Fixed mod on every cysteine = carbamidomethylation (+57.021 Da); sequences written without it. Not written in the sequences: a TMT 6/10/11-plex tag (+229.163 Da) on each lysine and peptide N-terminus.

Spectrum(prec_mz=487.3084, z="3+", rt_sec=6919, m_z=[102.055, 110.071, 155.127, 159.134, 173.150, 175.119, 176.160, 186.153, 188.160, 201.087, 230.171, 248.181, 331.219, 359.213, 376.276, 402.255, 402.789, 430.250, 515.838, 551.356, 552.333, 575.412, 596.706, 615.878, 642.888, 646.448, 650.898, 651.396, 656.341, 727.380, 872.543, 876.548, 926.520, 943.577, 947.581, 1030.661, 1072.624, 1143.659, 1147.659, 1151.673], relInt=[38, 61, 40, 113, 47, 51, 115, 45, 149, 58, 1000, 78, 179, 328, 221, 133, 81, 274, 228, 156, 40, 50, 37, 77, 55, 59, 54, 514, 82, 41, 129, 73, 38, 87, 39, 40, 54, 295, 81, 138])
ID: EAPEAKK
Confidence in the match: confident, 99%
Modified residues: only the fixed ones | Elemental formula: C57[13C]12H117N12[15N]3O18 | Monoisotopic mass: 1458.9015 Da | Precursor error: +1.3 ppm | Cleavages seen: 5 of 6 | Source protein: Nucleolin (Ncl, P09405) | Species: Mus musculus | Measured neutral mass: 1458.903 Da | Order not fixed by the main ion series: P3-E4
Matched peaks:
230.171	whole tag
359.213	b1+
430.250	b2+
515.838	y5++
376.276	y1+
331.219	a1+
551.356	y6++
402.255	a2+
656.341	b4+
402.789	y3++
727.380	b5+
1030.661	y5+
102.055	imm E

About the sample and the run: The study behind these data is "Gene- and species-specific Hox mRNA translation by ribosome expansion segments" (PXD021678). The sample was prepared from Mus musculus. 4xS1m aptamer RNA affinity pulldown from cryomilled lysates, RNase A elution, reduction/alkylation, trypsin digestion, C18 desalting, TMT 6plex labelling; nano-UPLC C18 180 min gradient, Orbitrap Elite data-dependent top-15 HCD. Sample details: strain: C3H/10T1/2; material: cell lysate; extract: 4xS1m aptamer RNA pulldown, RNase A eluate. Digestion was done with trypsin. Acquisition details: instrument LTQ Orbitrap Elite, fragmentation HCD.